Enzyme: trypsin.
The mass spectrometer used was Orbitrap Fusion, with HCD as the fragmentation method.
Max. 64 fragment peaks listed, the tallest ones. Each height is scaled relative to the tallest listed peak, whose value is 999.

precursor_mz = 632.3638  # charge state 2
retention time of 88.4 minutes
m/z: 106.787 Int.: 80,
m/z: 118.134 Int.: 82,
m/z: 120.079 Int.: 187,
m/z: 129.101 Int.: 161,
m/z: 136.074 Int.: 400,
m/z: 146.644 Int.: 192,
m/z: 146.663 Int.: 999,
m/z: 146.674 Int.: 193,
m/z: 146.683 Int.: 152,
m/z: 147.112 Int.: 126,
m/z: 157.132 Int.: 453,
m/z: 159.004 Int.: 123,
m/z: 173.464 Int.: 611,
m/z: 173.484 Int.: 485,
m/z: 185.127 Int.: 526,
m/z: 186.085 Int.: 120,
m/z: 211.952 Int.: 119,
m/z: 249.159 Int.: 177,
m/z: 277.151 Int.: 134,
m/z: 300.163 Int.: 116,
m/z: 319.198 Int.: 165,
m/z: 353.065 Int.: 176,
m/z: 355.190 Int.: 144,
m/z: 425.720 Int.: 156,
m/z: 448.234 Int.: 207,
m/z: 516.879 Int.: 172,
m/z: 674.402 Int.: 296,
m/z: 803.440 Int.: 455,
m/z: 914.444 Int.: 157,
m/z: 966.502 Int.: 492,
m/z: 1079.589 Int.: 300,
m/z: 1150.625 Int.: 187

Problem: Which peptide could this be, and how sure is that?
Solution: LALYEILEATK
Confidence in the match: secure, 99%
Other possibilities: none close

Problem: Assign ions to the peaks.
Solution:
| m/z | ion |
|---|---|
| 129.101 | y1-H2O |
| 136.074 | imm Y |
| 147.112 | y1 |
| 157.132 | a2 |
| 185.127 | b2 |
| 249.159 | internal LY-CO |
| 277.151 | internal LY |
| 319.198 | y3 |
| 448.234 | y4 |
| 674.402 | y6 |
| 803.440 | y7 |
| 966.502 | y8 |
| 1079.589 | y9 |
| 1150.625 | y10 |

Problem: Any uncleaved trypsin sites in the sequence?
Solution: No, none.

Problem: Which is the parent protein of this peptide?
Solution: Kininogen-1 (H4Q32_000042, A0ABQ8LHH9), residues 56 to 66.

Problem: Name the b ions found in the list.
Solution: b2.

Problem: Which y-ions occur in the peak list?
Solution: y1, y3, y4, y6, y7, y8, y9 and y10.